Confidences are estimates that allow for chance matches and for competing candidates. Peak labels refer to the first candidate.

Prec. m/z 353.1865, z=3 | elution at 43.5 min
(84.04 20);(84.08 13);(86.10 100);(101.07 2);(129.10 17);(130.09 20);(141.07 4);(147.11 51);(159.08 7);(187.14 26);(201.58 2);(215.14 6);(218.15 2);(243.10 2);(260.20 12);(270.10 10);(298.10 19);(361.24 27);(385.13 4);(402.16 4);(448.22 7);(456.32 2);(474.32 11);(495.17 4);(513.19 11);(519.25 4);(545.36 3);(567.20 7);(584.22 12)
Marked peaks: 147.11 is y_1 +K; 260.20 is y_2 +I; 361.24 is y_3 +T; 474.32 is y_4 +L; 545.36 is y_5 +A; 298.10 is b_2 +C(+57.02)H; 385.13 is b_3 +S; 513.19 is b_4 +Q; 584.22 is b_5 +A; 129.10 is y_1-H2O; 130.09 is y_1-NH3; 456.32 is y_4-H2O; 495.17 is b_4-H2O; 567.20 is b_5-NH3; 270.10 is a_2; 187.14 is int(LT-CO); 215.14 is int(LT); 84.04 is Q-NH3 immonium; 84.08 is K-NH3 immonium; 86.10 is L/I immonium; 101.07 is Q immonium
Best candidate: C(+57.02)HSQALTIK
Posterior probability: 99%
Modifications: carbamidomethylation on C1
Monoisotopic mass: 1056.5386 Da
Share of listed intensity explained: 92%
Cleavages seen: 7 of 8
Protein match: Aspartate-semialdehyde dehydrogenase (asd, Q88LE4)
Position in protein: 274-282
Species: Pseudomonas putida

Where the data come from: Source species: Pseudomonas putida KT2440. Conditions of this sample: strain: PaW85 (KT2440 isogenic); material: whole cells; genotype: rluA deletion; medium: M9 glucose + casamino acids; time: mid-log phase. The digest was prepared with trypsin. Spectra from LTQ Orbitrap XL.